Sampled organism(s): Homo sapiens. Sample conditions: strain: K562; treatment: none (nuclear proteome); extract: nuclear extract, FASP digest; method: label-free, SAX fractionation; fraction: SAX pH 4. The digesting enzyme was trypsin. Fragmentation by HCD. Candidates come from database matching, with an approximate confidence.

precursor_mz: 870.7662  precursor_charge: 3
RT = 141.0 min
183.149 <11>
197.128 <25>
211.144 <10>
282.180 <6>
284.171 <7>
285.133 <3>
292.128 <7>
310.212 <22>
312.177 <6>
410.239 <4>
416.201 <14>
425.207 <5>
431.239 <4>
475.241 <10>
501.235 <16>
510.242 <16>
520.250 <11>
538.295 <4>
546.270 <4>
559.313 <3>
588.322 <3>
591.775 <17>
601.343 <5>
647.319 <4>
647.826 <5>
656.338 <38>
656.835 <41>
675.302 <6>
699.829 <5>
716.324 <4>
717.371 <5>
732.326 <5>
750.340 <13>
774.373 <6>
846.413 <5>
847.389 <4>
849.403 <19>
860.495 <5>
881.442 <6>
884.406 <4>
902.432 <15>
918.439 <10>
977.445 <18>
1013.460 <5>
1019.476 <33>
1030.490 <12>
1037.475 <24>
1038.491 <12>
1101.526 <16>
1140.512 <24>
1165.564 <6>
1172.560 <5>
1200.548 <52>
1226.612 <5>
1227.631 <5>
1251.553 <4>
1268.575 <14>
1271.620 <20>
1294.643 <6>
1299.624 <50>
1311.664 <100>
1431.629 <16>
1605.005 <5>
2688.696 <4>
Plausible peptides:
  RTFDETVSTYVPLAQQVEDFHK [confident, 99%]
PTMs: none | Formula: C117H176N30O38 | Precursor error: +0.2 ppm | Explained intensity: 76% | Bond coverage: 14 of 21 | Protein match: Targeting protein for Xklp2 (TPX2, Q9ULW0) | Position in protein: 315-336 | Taxon: Homo sapiens | Neutral mass: 2609.277 Da | Residues whose order the peaks leave open: R1-D4, E5-T6, S8-T9, P12-L13, H21-K22
Interpreted peaks: 284.171 is y2; 431.239 is y3; 546.270 is y4; 675.302 is y5; 774.373 is y6; 902.432 is y7; 1030.490 is y8; 1101.526 is y9; 1311.664 is y11; 656.338 is y11²⁺; 881.442 is y15²⁺; 520.250 is b4; 750.340 is b6; 849.403 is b7; 425.207 is b7²⁺; 1037.475 is b9; 1200.548 is b10; 1299.624 is b11; 1013.460 is y8-NH3; 1294.643 is y11-NH3; 647.826 is y11-NH3²⁺; 732.326 is b6-H2O; 416.201 is b7-H2O²⁺; 1019.476 is b9-H2O; 510.242 is b9-H2O²⁺; 591.775 is b10-H2O²⁺; 846.413 is b15-NH3²⁺; 1172.560 is a10; 1271.620 is a11; 183.149 is int. PL-CO; 197.128 is int. VP; 211.144 is int. PL; 282.180 is int. PLA; 285.133 is int. FH; 310.212 is int. VPL; 410.239 is int. PLAQ; 538.295 is int. PLAQQ; 656.835 is y11²⁺+i